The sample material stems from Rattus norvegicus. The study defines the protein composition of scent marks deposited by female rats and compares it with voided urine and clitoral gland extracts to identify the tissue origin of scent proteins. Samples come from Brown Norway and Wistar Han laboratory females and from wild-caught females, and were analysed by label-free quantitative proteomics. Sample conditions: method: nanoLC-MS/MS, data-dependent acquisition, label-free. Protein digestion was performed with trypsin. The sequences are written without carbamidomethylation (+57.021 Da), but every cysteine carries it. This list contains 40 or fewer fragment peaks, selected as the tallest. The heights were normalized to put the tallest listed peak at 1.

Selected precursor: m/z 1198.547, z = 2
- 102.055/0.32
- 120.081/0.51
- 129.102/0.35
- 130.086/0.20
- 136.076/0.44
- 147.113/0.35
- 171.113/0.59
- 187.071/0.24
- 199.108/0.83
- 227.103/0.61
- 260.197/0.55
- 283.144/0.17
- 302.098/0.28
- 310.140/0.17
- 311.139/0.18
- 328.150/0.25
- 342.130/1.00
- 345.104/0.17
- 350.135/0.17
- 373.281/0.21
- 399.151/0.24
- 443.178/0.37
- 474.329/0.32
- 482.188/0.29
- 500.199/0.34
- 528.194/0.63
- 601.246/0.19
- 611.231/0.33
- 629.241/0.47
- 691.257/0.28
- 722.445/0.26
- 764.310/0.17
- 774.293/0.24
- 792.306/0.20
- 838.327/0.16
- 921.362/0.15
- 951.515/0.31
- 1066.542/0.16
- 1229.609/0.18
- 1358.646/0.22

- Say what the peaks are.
  - y1, 147.113
- y2, 260.197
- y3, 373.281
- y4, 474.329
- y6, 722.445
- y9, 951.515
- y10, 1066.542
- y11, 1229.609
- y12, 1358.646
- b2, 199.108
- b3, 328.150
- b4, 443.178
- b5, 500.199
- b6, 629.241
- b7, 792.306
- y1-18, 129.102
- y1-17, 130.086
- b3-18, 310.140
- b5-18, 482.188
- b6-18, 611.231
- b7-18, 774.293
- b8-18, 921.362
- a2, 171.113
- a6, 601.246
- a7, 764.310
- internal GE, 187.071
- internal PE, 227.103
- internal YF-28, 283.144
- internal EDG, 302.098
- internal YF, 311.139
- internal PED, 342.130
- internal DGGN[Deamidated], 345.104
- internal GEY, 350.135
- internal PEDG, 399.151
- internal PEDGE, 528.194
- internal PEDGEY, 691.257
- imm E, 102.055
- imm F, 120.081
- imm Y, 136.076

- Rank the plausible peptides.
  TPEDGEYFVEYDGGN[Deamidated]TFTILK
Estimated confidence: 95%
Lower-ranked matches: none

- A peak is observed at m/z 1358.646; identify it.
  mz=1358.646; ion=y12; description=the last 12 residues (EYDGGNTFTILK), charge 1+